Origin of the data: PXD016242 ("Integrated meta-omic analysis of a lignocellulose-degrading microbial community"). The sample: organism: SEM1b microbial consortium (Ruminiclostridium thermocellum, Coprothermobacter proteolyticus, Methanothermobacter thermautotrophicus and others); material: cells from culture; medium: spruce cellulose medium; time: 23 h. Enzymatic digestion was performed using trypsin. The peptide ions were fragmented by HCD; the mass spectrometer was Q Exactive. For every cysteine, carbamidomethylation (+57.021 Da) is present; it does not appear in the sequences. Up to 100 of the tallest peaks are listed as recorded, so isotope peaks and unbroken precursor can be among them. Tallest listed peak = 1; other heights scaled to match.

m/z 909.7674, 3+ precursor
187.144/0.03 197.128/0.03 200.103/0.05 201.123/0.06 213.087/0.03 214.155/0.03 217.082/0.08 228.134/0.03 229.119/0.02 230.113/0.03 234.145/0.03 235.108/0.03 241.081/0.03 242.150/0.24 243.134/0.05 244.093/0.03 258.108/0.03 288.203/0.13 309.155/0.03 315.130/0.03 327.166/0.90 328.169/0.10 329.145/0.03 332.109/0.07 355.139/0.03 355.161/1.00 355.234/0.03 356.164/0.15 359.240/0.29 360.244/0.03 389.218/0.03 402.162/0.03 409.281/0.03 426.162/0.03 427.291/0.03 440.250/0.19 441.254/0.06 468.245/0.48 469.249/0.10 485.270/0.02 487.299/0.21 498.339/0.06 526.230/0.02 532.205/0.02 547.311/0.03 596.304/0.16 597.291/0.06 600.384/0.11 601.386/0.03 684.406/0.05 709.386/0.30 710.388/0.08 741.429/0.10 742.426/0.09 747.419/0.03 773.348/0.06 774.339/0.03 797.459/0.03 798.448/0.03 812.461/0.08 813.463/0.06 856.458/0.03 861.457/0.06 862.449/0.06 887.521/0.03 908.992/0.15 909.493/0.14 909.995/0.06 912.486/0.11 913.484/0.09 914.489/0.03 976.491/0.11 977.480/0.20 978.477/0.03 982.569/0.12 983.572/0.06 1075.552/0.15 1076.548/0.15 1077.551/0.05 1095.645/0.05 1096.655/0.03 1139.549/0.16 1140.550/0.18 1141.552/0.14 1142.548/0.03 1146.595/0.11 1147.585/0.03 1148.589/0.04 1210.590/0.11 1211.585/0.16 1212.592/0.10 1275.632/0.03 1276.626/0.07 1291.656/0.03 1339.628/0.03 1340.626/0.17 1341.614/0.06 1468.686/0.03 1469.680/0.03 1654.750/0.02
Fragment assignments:
m/z 288.203: y2
m/z 359.240: y3
m/z 487.299: y4
m/z 600.384: y5
m/z 747.419: y6
m/z 862.449: y7
m/z 977.480: y8
m/z 1140.550: y9
m/z 1211.585: y10
m/z 1340.626: y11
m/z 1468.686: y12
m/z 258.108: b3
m/z 798.448: y7-CH4SO
m/z 597.291: y10-H2O++
m/z 1276.626: y11-CH4SO
m/z 241.081: b3-NH3
m/z 230.113: a3
m/z 228.134: internal AGV
m/z 315.130: internal ENA
m/z 329.145: internal AQE
m/z 355.234: internal IQL
m/z 389.218: internal QLF
m/z 402.162: internal SENA
m/z 360.244: y3 13C
m/z 601.386: y5 13C
m/z 978.477: y8 13C
m/z 1141.552: y9 13C
m/z 1142.548: y9 13C2
m/z 1212.592: y10 13C
m/z 1469.680: y12 13C
Putative IDs: {"Q[+0.9840]AGVIQLFSENAQEAYDN[+0.9840]M[+15.9949]IQAIR": "85%", "none of these": "15%"}
Chemical formula: C117H183N31O42S
Calculated mass: 2726.2858 Da
Precursor mass error: -2.0 ppm
Bond coverage: 12 of 23
Precursor neutral mass: 2726.280 Da
Order not shown by the fragments: Q1-G3, V4-A12, I23-R24